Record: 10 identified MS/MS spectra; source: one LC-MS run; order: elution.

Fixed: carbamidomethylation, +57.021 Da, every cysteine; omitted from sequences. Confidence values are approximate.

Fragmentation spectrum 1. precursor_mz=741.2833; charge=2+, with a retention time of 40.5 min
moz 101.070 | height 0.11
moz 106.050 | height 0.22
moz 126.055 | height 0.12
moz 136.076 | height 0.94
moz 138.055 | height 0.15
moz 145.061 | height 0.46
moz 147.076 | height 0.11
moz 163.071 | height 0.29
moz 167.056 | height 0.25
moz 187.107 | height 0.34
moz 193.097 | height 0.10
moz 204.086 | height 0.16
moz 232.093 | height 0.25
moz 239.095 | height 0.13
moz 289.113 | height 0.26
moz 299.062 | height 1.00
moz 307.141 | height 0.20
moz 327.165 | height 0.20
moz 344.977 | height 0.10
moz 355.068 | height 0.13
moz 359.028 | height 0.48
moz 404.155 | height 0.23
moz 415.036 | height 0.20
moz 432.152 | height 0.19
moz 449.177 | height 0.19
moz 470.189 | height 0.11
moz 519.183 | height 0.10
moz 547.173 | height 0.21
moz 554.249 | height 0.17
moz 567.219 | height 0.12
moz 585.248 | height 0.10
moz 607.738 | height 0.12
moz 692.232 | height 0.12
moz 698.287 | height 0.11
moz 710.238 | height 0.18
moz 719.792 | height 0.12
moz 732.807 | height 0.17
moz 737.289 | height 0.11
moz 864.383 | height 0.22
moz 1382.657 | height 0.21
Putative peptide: GGGYDNYGGGNYGSGS - fairly confident
PTMs: none | Monoisotopic mass: 1480.5491 Da | Matched intensity: 37% | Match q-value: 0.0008
Peak assignments:
ion	m/z
y1	106.050
y2	163.071
y5	470.189
y8	698.287
y2-H2O	145.061
y3-H2O	232.093
y4-H2O	289.113
y9-H2O	737.289
b5-H2O	432.152
b6-NH3	547.173
b7-NH3	710.238
Y immonium	136.076

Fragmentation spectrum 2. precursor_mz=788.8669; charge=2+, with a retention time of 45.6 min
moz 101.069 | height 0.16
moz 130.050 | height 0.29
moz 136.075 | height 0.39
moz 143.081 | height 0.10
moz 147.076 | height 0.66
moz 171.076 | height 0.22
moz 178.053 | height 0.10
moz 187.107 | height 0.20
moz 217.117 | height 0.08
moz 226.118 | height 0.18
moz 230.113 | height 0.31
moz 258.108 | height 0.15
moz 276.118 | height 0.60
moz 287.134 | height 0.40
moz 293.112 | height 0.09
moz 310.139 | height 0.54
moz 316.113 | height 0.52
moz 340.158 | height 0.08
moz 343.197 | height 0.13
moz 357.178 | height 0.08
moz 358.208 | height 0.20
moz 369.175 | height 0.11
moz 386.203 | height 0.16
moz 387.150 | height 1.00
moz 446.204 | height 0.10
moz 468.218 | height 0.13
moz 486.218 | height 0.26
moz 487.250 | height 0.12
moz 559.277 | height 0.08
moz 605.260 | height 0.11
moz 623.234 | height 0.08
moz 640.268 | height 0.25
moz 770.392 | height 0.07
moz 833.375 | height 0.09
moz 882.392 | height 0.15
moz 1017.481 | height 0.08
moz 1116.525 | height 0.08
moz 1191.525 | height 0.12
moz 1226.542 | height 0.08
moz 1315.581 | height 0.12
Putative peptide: TQGVPQNQGDLEYQ - fairly confident
PTMs: none | Monoisotopic mass: 1575.7165 Da | Matched intensity: 45% | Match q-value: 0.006
Peak assignments:
ion	m/z
y1	147.076
y2	310.139
y10	1191.525
b2	230.113
b3	287.134
b4	386.203
y1-NH3	130.050
y2-NH3	293.112
b4-NH3	369.175
a4	358.208
internal PQN	340.158
internal PQNQ	468.218
internal PQNQGD	640.268
Q immonium	101.069
Y immonium	136.075

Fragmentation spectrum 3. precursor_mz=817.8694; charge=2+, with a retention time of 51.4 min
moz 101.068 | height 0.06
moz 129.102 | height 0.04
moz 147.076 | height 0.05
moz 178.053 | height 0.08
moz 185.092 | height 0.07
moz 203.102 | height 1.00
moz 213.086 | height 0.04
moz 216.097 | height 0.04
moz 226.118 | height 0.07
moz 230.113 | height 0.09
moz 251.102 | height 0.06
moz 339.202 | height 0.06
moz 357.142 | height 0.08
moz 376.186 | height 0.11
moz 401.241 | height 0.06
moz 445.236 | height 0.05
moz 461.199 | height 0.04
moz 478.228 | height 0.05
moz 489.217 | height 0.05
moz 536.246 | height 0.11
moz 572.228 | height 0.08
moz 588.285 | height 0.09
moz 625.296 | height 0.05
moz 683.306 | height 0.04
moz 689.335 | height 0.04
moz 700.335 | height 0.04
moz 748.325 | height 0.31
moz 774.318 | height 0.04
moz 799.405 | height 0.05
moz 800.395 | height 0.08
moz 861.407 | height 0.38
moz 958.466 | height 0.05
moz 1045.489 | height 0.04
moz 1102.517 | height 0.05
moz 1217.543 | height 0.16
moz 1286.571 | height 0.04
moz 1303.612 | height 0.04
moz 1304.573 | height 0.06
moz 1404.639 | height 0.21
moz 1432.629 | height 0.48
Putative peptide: DYTRPDLPSGDSQPS - confident
PTMs: none | Monoisotopic mass: 1633.7220 Da | Matched intensity: 74% | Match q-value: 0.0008
Peak assignments:
ion	m/z
y2	203.102
y8	774.318
b4	536.246
b6	748.325
b7	861.407
b8	958.466
b9	1045.489
b10	1102.517
b11	1217.543
b12	1304.573
b13	1432.629
y2-H2O	185.092
y6-H2O	572.228
b12-H2O	1286.571
a2	251.102
a13	1404.639
internal PD	213.086
internal SQ	216.097
internal QP	226.118
internal PSGD	357.142

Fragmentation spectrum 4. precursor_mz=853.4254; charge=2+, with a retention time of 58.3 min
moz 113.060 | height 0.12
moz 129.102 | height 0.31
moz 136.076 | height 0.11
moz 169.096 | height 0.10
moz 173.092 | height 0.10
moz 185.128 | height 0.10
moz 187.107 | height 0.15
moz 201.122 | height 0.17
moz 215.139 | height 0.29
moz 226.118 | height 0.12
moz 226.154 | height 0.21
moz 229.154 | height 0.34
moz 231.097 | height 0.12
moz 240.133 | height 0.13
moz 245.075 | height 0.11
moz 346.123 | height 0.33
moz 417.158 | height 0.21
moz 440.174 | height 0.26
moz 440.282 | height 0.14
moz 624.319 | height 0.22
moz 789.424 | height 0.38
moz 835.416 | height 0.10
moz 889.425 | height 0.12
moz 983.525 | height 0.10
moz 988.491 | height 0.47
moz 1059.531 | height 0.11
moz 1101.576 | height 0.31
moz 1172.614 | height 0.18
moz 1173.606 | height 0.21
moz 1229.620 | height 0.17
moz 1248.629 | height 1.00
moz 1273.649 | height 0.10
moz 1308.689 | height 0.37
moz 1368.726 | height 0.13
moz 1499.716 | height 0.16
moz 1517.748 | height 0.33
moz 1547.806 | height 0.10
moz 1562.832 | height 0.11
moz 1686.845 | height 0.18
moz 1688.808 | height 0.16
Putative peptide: ISGSASEKEVIATEDVA - fairly confident
PTMs: none | Monoisotopic mass: 1704.8418 Da | Matched intensity: 26% | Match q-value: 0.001
Peak assignments:
ion	m/z
b2	201.122
b9	889.425
b10	988.491
b11	1101.576
b12	1172.614
b13	1273.649
b3-H2O	240.133
b15-H2O	1499.716
internal TED	346.123
internal ATED	417.158

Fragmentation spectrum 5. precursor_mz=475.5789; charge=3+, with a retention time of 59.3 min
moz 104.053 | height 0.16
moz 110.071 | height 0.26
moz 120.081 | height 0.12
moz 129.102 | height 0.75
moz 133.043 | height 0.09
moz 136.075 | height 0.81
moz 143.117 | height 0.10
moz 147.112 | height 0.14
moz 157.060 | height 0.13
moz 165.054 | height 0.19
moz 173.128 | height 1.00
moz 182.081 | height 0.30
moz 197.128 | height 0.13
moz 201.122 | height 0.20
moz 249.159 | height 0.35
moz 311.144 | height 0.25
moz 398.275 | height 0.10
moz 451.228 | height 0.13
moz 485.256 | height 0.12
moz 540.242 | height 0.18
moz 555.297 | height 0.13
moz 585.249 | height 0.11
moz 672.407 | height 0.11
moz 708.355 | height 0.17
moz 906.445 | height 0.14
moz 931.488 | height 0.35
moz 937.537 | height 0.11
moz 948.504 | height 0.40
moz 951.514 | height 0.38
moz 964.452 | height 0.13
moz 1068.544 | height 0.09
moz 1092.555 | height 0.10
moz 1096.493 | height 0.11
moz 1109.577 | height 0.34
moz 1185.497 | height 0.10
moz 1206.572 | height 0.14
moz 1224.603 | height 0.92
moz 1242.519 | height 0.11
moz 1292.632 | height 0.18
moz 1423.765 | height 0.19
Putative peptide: SLDGDNVRHGLNK - fairly confident
PTMs: none | Monoisotopic mass: 1423.7168 Da | Matched intensity: 40% | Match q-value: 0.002
Peak assignments:
ion	m/z
y1	147.112
y8	937.537
y10	1109.577
y10^2	555.297
y11	1224.603
b2	201.122
y1-H2O	129.102
y10-NH3	1092.555
a2	173.128
H immonium	110.071

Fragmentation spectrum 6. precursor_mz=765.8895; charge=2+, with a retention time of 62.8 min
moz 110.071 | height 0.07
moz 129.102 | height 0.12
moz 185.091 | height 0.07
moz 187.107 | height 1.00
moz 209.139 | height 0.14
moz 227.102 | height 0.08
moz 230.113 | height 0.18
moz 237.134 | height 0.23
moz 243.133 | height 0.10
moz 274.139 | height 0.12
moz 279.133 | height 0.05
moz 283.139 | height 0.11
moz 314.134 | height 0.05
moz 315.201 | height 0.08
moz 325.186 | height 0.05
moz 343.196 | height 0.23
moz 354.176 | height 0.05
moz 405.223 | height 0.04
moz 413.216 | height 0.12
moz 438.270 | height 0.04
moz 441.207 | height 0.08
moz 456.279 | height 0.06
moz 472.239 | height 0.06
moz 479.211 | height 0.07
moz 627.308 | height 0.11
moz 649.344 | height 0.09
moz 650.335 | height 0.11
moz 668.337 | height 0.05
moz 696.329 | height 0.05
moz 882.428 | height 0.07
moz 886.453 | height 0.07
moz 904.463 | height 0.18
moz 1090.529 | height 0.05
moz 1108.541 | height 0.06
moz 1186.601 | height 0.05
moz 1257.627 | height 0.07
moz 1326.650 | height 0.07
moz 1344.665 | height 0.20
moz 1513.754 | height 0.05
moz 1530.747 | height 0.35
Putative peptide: HVPAPFPGTPGQASPA - fairly confident
PTMs: none | Monoisotopic mass: 1529.7627 Da | Matched intensity: 62% | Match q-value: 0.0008
Peak assignments:
ion	m/z
y2	187.107
y3	274.139
y7	627.308
y10	882.428
b2	237.134
b4	405.223
b6	649.344
b9	904.463
b12	1186.601
b13	1257.627
b14	1344.665
y12-H2O	1108.541
b9-H2O	886.453
b14-H2O	1326.650
a2	209.139
internal SP	185.091
internal PGQ	283.139
internal PGQA	354.176
internal PAPF	413.216
internal PGQAS	441.207
H immonium	110.071

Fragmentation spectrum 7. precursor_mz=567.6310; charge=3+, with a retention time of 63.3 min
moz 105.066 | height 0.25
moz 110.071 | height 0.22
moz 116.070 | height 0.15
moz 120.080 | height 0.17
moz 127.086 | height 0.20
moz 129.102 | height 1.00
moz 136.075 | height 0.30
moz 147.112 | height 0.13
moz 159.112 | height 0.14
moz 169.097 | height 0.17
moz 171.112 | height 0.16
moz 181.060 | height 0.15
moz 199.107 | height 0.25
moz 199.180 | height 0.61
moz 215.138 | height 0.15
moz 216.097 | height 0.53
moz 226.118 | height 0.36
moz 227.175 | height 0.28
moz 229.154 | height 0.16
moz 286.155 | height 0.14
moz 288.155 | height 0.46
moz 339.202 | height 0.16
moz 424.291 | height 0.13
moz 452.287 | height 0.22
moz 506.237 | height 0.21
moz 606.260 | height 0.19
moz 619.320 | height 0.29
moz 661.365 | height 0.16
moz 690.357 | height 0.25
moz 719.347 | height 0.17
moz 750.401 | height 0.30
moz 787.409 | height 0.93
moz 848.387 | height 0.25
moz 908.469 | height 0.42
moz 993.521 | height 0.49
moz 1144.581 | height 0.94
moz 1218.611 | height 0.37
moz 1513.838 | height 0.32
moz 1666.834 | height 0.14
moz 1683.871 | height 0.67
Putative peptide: SQVNKPPYPALGGNMK - fairly confident
PTMs: none | Monoisotopic mass: 1699.8716 Da | Matched intensity: 42% | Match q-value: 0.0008
Peak assignments:
ion	m/z
y1	147.112
y5	506.237
y6	619.320
y7	690.357
y8	787.409
y11	1144.581
b2	216.097
y1-H2O	129.102
b9-H2O	993.521
internal PALG	339.202
Y immonium	136.075

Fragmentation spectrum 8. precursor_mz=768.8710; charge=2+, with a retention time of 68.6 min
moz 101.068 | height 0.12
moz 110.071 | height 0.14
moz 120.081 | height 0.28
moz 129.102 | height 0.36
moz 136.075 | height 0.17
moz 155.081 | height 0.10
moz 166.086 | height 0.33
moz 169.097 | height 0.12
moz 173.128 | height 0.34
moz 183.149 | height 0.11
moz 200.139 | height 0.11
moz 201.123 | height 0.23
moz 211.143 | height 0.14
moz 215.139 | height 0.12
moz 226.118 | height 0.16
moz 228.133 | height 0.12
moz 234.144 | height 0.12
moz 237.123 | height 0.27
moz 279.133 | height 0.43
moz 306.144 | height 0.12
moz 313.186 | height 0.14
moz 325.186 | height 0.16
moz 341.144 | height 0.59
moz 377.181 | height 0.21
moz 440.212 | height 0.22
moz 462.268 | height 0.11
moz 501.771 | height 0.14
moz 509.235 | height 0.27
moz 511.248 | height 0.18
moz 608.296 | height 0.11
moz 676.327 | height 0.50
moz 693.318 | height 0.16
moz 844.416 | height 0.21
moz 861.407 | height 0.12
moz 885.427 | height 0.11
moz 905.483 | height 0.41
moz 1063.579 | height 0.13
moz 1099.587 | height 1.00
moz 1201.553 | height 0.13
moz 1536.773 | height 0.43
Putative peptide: SSQLGGYPAPGADVAF - fairly confident
PTMs: none | Monoisotopic mass: 1535.7256 Da | Matched intensity: 40% | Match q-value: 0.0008
Peak assignments:
ion	m/z
y1	166.086
y2	237.123
y7	676.327
y9	844.416
b7	693.318
b9	861.407
b13	1201.553
internal APG	226.118
internal LGG	228.133
internal PGAD	341.144
internal PGADV	440.212
internal PAPGAD	509.235
internal PGADVA	511.248
F immonium	120.081
Y immonium	136.075

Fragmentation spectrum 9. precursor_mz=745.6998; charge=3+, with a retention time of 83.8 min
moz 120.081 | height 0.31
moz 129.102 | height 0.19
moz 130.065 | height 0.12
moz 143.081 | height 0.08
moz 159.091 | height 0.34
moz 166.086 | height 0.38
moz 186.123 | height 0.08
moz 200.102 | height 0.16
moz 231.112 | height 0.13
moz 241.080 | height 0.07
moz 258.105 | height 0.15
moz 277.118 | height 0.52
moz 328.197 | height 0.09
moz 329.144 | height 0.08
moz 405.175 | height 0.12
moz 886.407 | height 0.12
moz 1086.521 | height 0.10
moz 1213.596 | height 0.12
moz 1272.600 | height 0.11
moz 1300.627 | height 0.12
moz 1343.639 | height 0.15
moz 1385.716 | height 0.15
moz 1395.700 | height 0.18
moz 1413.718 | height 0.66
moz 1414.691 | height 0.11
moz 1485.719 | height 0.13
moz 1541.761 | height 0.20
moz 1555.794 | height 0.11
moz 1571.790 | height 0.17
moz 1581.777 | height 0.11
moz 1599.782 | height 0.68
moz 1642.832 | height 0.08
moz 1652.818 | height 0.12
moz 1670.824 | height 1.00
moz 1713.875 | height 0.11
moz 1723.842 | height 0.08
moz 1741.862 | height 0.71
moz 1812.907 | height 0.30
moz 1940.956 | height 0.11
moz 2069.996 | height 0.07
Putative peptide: GKAAPGDRTMLDSLWAAAQEF - confident
PTMs: none | Monoisotopic mass: 2234.0790 Da | Matched intensity: 82% | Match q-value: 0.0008
Peak assignments:
ion	m/z
y1	166.086
b2	186.123
b4	328.197
b12	1213.596
b13	1300.627
b14	1413.718
b15	1599.782
b16	1670.824
b17	1741.862
b18	1812.907
b19	1940.956
b20	2069.996
y2-H2O	277.118
y3-H2O	405.175
b3-H2O^2	120.081
b14-H2O	1395.700
b15-H2O	1581.777
b16-H2O	1652.818
b17-H2O	1723.842
a14	1385.716
a15	1571.790
a16	1642.832
a17	1713.875
internal AA	143.081
internal AQ	200.102
internal QE	258.105
internal AQE	329.144
W immonium	159.091

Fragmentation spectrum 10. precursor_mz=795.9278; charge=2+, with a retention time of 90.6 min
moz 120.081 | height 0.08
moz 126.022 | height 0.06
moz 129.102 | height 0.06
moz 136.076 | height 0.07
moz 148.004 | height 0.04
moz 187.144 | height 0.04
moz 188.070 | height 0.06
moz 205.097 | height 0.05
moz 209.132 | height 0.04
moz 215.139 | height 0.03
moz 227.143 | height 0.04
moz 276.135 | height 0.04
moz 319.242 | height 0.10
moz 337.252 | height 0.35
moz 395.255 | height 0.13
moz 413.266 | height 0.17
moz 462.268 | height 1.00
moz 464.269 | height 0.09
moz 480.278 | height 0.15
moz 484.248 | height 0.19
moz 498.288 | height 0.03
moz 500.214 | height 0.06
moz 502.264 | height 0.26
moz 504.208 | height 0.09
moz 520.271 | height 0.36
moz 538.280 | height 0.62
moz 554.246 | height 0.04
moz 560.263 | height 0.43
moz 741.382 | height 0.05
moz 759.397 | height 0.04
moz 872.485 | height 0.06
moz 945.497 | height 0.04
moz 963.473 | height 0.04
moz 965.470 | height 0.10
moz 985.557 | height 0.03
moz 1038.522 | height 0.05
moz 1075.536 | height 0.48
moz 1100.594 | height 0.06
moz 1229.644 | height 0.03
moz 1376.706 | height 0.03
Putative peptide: LTFEDLLNRLEDL - fairly confident
PTMs: none | Monoisotopic mass: 1589.8301 Da | Matched intensity: 7% | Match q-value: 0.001
Peak assignments:
ion	m/z
y6	759.397
y7	872.485
y9	1100.594
y10	1229.644
y11	1376.706
b2	215.139
y6-H2O	741.382
a2	187.144
F immonium	120.081

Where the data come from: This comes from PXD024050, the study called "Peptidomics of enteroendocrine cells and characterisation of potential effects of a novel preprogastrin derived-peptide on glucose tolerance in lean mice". Sample: Mus musculus. Undigested sample; no protease applied. Source instrument: Q Exactive.